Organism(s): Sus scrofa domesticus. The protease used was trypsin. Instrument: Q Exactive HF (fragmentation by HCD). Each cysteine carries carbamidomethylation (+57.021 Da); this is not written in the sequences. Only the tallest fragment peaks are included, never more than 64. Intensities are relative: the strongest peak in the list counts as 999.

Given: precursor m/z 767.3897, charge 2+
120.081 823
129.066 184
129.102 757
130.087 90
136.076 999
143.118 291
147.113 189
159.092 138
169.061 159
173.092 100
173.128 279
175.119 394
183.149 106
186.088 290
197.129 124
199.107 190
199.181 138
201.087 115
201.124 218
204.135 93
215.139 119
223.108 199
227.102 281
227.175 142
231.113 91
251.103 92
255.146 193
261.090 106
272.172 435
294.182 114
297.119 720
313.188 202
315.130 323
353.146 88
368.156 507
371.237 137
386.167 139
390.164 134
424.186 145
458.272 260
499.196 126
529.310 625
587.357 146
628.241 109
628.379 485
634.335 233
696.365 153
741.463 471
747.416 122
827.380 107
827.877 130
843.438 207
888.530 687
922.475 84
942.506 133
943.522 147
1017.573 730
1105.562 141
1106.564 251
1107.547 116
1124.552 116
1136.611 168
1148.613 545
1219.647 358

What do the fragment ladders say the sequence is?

The precursor at m/z 767.3897 with charge 2+ has a neutral mass of 1532.765 Da.

y series, reading in from the C-terminus, initial value water plus a proton (19.018):
y1 175.119: +156.101 = R
y2 272.172: +97.053 = P
y3 371.237: +99.065 = V
y4 458.272: +87.035 = S
y5 529.310: +71.038 = A
y6 628.379: +99.069 = V
y7 741.463: +113.084 = L/I
y8 888.530: +147.067 = F
y9 1017.573: +129.043 = E
y10 1148.613: +131.040 = M
y11 1219.647: +71.034 = A
Beyond the last y ion, up to the whole peptide (MH+): 314.13 = a gap consistent with Q + W

b ions: N-terminus first, starting mass one proton (1.007):
b ion 315.130: +314.123 = a gap consistent with Q + W
b ion 386.167: +71.037 = A

Partial sequence: [314.123]AMEFLVASVPR. Leu and Ile weigh the same, so both are written L.

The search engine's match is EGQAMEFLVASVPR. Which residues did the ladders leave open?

Gap 314.123 -> EGQ (314.123)
Calculated mass 1532.766 Da; observed 1532.765 Da.

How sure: 0.99
Labelled peaks:
120.081,imm. F
169.061,b(2)-18
175.119,y(1)
186.088,internal GQ
197.129,internal VP
255.146,y(2)-17
261.090,internal ME
272.172,y(2)
297.119,b(3)-18
315.130,b(3)
368.156,b(4)-18
371.237,y(3)
386.167,b(4)
458.272,y(4)
499.196,b(5)-18
529.310,y(5)
628.241,b(6)-18
628.379,y(6)
741.463,y(7)
888.530,y(8)
1017.573,y(9)
1148.613,y(10)
1219.647,y(11)